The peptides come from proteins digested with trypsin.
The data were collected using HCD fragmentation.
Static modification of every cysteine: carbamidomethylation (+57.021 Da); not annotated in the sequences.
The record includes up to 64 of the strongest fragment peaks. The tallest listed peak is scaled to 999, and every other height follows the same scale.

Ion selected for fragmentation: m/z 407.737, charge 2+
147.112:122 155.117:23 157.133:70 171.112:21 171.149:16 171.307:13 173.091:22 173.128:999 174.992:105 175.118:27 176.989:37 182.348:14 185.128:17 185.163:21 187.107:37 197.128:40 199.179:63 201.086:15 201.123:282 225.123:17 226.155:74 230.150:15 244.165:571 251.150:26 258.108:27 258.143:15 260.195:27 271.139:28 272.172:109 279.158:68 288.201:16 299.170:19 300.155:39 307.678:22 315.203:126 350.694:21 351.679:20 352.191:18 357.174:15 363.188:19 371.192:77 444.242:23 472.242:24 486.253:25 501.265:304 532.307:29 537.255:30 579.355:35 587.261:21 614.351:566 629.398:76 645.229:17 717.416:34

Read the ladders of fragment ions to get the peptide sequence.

The neutral mass of the precursor (m/z 407.737, 2+) is 813.459 Da.

The y ions, taken from the C-terminus, build up from water plus a proton (19.018):
y1 147.112: +128.094 = K
y2 244.165: +97.053 = P
y3 315.203: +71.038 = A
y4 444.242: +129.039 = E
y5 501.265: +57.023 = G
y6 614.351: +113.086 = L/I
Final y -> MH+: 200.12 = maybe L/I + S, or T + V; order not shown

So far the sequence reads <200.12>LGEAPK, with masses in place of the unread parts. L = Leu or Ile.

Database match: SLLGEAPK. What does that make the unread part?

200.12 Da is SL, whose residues add up to 200.116.
Its calculated mass is 813.460 Da, and the precursor gives 813.459.

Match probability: 0.99
Labelled peaks: y1 at 147.112, y2 at 244.165, y3 at 315.203, y4 at 444.242, y5 at 501.265, y6 at 614.351, y6++ at 307.678, b2 at 201.123, y2-H2O at 226.155, a2 at 173.128, internal LG at 171.112, internal EA-CO at 173.091, internal EA at 201.086, internal GEA at 258.108, internal LGE at 300.155, internal LGEA at 371.192